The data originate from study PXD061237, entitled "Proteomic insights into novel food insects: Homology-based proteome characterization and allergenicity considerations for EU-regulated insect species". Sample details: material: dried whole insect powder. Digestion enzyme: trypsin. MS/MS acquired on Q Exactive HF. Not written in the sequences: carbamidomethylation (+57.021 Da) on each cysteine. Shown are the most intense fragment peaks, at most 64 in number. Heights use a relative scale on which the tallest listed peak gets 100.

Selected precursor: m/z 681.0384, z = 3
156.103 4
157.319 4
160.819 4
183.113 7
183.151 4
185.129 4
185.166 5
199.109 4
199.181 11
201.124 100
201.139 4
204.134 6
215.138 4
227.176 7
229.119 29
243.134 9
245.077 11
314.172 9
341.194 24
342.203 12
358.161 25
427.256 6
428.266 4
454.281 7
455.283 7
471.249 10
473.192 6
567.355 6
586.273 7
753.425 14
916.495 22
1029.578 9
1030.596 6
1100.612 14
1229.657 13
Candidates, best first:
1) DLEDLIIEAIYADIIHGK | 99%
PTMs: none
Monoisotopic mass: 2040.0779 Da
Precursor error: +7.6 ppm
Share of listed intensity explained: 88%
Cleavages seen: 13 of 17
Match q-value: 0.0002
Stretches of unproven order: D1-L2, A12-D13, G17-K18
Fragment annotation:
y2 204.134
y3 341.194
y4 454.281
y5 567.355
y7 753.425
y8 916.495
y9 1029.578
y10 1100.612
y11 1229.657
b2 229.119
b3 358.161
b4 473.192
b5 586.273
a2 201.124
int AI 185.129
int LI-CO 199.181
int LE-CO 215.138
int LI 227.176
int LE 243.134
int ED 245.077
int IEA 314.172
int DLI 342.203
int IIEA 427.256
int LEDL 471.249